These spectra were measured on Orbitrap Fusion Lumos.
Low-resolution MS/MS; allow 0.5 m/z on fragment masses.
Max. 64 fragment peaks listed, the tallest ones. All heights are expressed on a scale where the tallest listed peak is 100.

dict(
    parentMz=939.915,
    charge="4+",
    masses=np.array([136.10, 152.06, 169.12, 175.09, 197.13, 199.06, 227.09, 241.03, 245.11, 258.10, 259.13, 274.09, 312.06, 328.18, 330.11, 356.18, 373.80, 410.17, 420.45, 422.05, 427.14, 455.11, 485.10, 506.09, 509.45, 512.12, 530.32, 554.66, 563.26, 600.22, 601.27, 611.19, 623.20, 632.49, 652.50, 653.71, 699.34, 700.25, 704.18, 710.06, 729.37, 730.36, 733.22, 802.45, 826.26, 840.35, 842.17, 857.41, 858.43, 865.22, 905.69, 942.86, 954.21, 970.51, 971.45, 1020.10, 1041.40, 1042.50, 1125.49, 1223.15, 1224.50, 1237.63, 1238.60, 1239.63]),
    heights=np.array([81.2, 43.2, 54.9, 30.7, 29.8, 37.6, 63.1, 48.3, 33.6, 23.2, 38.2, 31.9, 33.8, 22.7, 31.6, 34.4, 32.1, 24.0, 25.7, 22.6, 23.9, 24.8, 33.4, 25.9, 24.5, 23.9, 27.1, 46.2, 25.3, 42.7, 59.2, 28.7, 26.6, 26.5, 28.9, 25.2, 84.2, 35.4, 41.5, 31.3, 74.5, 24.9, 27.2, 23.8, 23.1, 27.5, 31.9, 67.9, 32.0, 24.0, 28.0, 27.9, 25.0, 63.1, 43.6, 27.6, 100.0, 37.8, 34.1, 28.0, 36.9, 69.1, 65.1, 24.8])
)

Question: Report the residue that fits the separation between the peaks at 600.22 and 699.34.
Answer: With a residue mass of 99.07, valine (V) matches the gap of 99.12.

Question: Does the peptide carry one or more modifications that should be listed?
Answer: Yes: phosphorylation on S9 and phosphorylation on T14.

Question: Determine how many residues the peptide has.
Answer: Length: 33 residues.

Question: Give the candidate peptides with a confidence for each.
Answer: RGNNSAVGS(ph)NADLT(ph)IEEDEEEEPVALQQAQQVR
Match probability: 0.98

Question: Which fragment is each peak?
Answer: 175.09 y1, 274.09 y2, 530.32 y4, 601.27 y5, 729.37 y6, 857.41 y7, 970.51 y8, 1041.40 y9, 1237.63 y11, 328.18 b3, 600.22 b6, 699.34 b7, 554.66 b11²⁺, 840.35 y7-NH3, 197.13 b2-NH3, 512.12 b5-NH3, 1125.49 b12-H3PO4, 563.26 b12-H3PO4²⁺, 700.25 b7 iso1, 730.36 y6 iso1, 858.43 y7 iso1, 971.45 y8 iso1, 1042.50 y9 iso1, 1238.60 y11 iso1

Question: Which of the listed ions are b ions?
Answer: b3, b6, b7 and b11.

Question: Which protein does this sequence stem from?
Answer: Caveolae-associated protein 2 (Cavin2, Q63918), residues 355 to 387.

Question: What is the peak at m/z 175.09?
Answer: That's y1 at m/z 175.09, in other words the last residue (R), charge 1+.

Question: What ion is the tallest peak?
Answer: m/z 1041.40 corresponds to y9, i.e. the last 9 residues (ALQQAQQVR), charge 1+.